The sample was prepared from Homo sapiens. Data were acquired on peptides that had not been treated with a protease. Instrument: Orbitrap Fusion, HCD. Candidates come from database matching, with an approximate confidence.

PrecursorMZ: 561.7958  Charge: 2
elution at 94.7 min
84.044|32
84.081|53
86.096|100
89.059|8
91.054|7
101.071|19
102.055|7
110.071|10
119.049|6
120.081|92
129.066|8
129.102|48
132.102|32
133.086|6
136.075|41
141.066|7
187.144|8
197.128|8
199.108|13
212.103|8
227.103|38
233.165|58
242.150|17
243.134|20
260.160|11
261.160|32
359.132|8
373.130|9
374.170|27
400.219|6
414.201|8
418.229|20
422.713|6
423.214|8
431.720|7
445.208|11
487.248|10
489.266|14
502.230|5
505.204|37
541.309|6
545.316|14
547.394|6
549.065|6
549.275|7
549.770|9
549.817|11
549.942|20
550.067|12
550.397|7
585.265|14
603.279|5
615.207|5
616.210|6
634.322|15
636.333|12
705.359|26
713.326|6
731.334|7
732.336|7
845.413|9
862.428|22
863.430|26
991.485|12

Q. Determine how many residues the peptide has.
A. Peptide length = 10 residues.

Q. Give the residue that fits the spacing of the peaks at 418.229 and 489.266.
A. Taking the difference yields 71.037, in agreement with alanine (A), residue mass 71.037.

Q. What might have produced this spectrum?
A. FLPEFAGTQL
Confidence: near certain, 99%
Next best: none found

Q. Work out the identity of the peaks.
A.
132.102	y1
260.160	y2
418.229	y4
489.266	y5
636.333	y6
862.428	y8
261.160	b2
634.322	b5
705.359	b6
863.430	b8
991.485	b9
242.150	y2-H2O
243.134	y2-NH3
400.219	y4-H2O
845.413	b8-H2O
233.165	a2
129.066	int(AG)
199.108	int(PE-CO)
227.103	int(PE)
374.170	int(PEF)
445.208	int(PEFA)
502.230	int(PEFAG)
603.279	int(PEFAGT)
84.044	imm. E-H2O
86.096	imm. L/I
101.071	imm. Q
102.055	imm. E
120.081	imm. F

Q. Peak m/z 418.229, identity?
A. The peak at m/z 418.229 is assigned to y4, which represents the last 4 residues (GTQL), charge 1+.

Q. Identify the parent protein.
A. DNA-(apurinic or apyrimidinic site) endonuclease 2 (APEX2, Q9UBZ4), residues 328 to 337.